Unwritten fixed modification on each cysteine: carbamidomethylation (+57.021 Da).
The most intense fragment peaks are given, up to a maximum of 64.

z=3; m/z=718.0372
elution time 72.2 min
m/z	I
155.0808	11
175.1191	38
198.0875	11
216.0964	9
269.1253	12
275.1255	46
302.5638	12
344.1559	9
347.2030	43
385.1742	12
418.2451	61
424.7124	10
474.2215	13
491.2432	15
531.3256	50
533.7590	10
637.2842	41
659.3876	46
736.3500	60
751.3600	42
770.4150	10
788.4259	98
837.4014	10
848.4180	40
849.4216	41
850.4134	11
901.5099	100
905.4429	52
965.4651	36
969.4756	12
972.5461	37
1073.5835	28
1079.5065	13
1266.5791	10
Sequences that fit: {"HHQAYVTGANTALEQLATAR": "99%"}
Monoisotopic mass: 2151.0821 Da | Mass error: +3.6 ppm | Share of listed intensity explained: 73% | Bond coverage: 15 of 19 | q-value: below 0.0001
Peak assignments: 175.12 (y1); 198.09 (int(NT-H2O)); 216.10 (int(NT)); 275.13 (b2); 344.16 (int(TGAN)); 347.20 (y3); 385.17 (b3-H2O); 418.25 (y4); 474.22 (b4); 531.33 (y5); 637.28 (b5); 659.39 (y6); 736.35 (b6); 770.42 (y7-H2O); 788.43 (y7); 837.40 (b7); 901.51 (y8); 965.47 (b9); 972.55 (y9); 1073.58 (y10); 1079.51 (b10)
Likely also present: GITHFDLANNYGPPYGSAEK/3 at m/z 717.68, with 491.24 (y5); 751.36 (y7); 848.42 (y8); 905.44 (y9); 969.48 (b9)

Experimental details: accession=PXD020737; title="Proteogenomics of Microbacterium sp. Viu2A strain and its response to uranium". Sample source (organism): Microbacterium sp. The sample: strain: Viu2A. The peptides result from digestion with trypsin. Recorded on Q Exactive HF.